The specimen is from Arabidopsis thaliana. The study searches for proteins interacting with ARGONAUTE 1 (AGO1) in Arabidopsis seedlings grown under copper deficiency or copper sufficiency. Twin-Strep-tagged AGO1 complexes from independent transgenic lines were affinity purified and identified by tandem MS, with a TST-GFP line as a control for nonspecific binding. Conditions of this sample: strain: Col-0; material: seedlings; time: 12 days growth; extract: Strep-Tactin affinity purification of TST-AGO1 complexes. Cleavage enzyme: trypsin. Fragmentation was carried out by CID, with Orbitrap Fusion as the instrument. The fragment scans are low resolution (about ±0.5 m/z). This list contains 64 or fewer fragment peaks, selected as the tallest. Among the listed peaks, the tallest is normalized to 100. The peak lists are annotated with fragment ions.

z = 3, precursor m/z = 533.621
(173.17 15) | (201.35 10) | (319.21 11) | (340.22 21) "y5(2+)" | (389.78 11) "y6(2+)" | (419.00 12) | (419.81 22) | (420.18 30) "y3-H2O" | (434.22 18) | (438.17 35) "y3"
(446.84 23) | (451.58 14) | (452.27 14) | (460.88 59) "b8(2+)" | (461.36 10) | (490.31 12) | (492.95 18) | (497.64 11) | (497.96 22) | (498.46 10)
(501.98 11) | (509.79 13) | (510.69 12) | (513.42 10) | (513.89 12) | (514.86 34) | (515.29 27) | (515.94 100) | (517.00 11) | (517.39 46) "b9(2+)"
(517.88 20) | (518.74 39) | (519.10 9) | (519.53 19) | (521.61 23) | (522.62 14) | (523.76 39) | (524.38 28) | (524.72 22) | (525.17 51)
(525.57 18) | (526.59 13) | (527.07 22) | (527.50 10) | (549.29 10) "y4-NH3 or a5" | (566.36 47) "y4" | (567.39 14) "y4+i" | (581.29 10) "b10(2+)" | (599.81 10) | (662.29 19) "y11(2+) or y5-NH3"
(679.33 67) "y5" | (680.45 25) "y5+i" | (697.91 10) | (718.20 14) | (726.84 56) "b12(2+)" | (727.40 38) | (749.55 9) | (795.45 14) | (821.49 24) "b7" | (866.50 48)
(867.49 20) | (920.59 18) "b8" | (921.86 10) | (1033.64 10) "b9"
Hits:
- KFSTIDEVLQYQK | almost certain
Modifications: none
Molecular formula: C73H115N17O23
Monoisotopic mass: 1597.8352 Da
Explained intensity: 35%
Cleavages seen: 5 of 12
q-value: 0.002
Order taken from the database: K1-E7, Y11-Q12